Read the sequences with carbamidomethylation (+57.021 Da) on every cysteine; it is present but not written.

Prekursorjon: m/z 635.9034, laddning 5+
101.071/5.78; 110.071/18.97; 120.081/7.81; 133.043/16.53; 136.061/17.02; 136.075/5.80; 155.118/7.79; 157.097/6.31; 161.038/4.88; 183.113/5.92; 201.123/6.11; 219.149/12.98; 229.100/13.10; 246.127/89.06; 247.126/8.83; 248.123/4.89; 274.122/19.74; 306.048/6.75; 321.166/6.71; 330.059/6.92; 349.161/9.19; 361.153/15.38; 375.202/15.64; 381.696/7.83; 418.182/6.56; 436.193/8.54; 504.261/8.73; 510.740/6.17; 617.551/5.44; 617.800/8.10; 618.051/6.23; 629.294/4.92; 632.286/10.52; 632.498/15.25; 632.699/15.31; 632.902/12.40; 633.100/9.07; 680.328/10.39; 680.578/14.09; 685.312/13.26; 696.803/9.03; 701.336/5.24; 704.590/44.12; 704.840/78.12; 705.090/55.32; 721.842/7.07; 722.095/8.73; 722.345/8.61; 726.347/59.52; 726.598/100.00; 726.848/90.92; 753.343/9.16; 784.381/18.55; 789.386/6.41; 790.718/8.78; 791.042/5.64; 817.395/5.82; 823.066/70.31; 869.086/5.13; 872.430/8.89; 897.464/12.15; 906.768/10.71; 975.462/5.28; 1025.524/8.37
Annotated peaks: 381.696 y6²⁺; 510.740 y8²⁺ +EE; 632.286 y10²⁺ +NE; 696.803 y11²⁺ +E; 753.343 y12²⁺ +L; 975.462 y16²⁺; 790.718 y19³⁺ +TYR; 823.066 y20³⁺ +P; 906.768 y23³⁺ +GGH; 274.122 b2 +CL; 361.153 b3 +S; 133.043 a1; 246.127 a2; 632.498 precursor-NH3⁵⁺; 349.161 int PGGH; 110.071 imm H; 136.075 imm Y; 632.699 precursor-NH3⁵⁺ isotope; 632.902 precursor-NH3⁵⁺ 2nd isotope; 633.100 precursor-NH3⁵⁺ 3rd isotope
Rank 1: CLSPGGHPTYRPAYLLENEEEERNSRT
Certainty: 90%
Modified residues: only the fixed ones | Error: +0.5 ppm | Bonds covered: 11 of 26 | Taxon: Homo sapiens | Measured neutral mass: 3174.481 Da

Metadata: Sampled organism(s): Homo sapiens. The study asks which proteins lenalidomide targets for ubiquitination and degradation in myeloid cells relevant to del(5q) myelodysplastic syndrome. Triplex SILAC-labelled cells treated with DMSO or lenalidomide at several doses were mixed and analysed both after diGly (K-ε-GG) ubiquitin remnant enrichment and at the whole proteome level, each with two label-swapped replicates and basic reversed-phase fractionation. Experimental condition: extract: whole proteome; method: triplex SILAC (light/medium/heavy), basic reversed-phase fractionation, Q Exactive; silac mix: light DMSO, medium lenalidomide 1 uM, heavy lenalidomide 10 uM; fraction: 03. Fragmentation was done with HCD.